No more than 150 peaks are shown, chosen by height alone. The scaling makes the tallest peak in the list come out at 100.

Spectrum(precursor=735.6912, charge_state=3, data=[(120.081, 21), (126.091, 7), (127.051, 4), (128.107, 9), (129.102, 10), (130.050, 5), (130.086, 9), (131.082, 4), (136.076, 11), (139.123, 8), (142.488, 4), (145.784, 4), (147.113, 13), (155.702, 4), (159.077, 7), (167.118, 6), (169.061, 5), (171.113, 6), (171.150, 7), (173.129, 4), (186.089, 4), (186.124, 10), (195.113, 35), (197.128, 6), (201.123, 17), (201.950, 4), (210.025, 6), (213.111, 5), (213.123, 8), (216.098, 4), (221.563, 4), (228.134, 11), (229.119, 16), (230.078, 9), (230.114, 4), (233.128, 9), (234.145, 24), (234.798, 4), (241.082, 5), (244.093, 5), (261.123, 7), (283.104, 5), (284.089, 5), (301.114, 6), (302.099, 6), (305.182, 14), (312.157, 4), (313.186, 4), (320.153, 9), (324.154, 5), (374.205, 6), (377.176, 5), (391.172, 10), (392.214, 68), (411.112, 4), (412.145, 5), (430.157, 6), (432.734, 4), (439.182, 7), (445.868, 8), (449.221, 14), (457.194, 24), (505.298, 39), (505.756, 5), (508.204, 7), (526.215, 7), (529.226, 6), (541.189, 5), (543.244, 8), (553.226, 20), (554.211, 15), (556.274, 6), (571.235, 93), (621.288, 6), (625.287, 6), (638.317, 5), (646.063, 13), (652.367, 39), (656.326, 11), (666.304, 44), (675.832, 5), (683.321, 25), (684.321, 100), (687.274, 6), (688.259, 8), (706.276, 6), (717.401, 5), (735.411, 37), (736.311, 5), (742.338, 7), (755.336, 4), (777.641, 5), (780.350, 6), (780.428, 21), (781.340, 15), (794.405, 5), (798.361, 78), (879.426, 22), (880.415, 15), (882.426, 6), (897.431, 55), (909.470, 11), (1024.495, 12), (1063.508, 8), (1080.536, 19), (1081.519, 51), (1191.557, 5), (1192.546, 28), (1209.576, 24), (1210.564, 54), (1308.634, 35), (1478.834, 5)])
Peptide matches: no reliable match
Precursor neutral mass: 2204.052 Da

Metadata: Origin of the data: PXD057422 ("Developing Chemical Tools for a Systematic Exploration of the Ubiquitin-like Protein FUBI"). The origin of the sample is Homo sapiens. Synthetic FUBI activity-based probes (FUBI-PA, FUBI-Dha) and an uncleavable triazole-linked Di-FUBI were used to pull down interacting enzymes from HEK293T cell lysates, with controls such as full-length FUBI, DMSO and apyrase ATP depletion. Sample conditions: strain: HEK293T; material: cell lysate pulldown; extract: neutravidin affinity pulldown. Digestion: trypsin. Instrument used: Orbitrap Exploris 480. Fragments with a clear isotope pattern were recalculated as singly charged ions.